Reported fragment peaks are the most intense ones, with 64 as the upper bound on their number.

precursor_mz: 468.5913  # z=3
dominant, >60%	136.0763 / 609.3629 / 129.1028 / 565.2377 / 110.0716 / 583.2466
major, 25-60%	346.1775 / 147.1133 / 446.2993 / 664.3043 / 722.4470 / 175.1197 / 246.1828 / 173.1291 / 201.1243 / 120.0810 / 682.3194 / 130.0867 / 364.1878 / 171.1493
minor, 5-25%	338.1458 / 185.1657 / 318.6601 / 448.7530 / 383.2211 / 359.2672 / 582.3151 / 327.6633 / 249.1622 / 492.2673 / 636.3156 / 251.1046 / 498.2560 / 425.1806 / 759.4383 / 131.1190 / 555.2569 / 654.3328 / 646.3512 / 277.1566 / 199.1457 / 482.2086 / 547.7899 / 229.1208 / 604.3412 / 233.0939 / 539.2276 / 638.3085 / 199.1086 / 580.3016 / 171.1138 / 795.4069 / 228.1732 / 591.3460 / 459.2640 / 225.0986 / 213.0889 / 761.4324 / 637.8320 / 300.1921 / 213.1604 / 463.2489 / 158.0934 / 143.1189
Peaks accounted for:
  147.1133 y(1)
  246.1828 y(2)
  359.2672 y(3)
  446.2993 y(4)
  609.3629 y(5)
  722.4470 y(6)
  338.1458 b(3)
  425.1806 b(4)
  482.2086 b(5)
  583.2466 b(6)
  682.3194 b(7)
  795.4069 b(8)
  129.1028 y(1)-H2O
  130.0867 y(1)-NH3
  228.1732 y(2)-H2O
  591.3460 y(5)-H2O
  565.2377 b(6)-H2O
  664.3043 b(7)-H2O
  555.2569 a(6)
  173.1291 internal TV-CO
  185.1657 internal VL-CO
  201.1243 internal TV
  213.1604 internal VL
  225.0986 internal HS
  233.0939 internal YS-H2O
  249.1622 internal LY-CO
  251.1046 internal YS
  277.1566 internal LY
  300.1921 internal SLV
  346.1775 internal LYS-H2O
  364.1878 internal LYS
  110.0716 immonium H
  136.0763 immonium Y
Assignment: AEHSGTVLYSLVK
Confidence: 99%
Modified residues: none
Formula: C63H102N16O20
Calculated monoisotopic mass: 1402.7456 Da
Backbone bonds with an ion: 10 of 12
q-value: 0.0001
Protein match: Protocadherin Fat 1 (FAT1, Q14517)
Order taken from the database: A1-H3

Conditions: Sample: Homo sapiens. Sample conditions: material: integrin adhesion complexes from keratinocytes; time: 72 h culture; extract: DTBP-crosslinked integrin adhesion complex isolation, in-gel trypsin digestion. Enzyme used for proteolysis: trypsin. Acquisition was done on Q Exactive HF.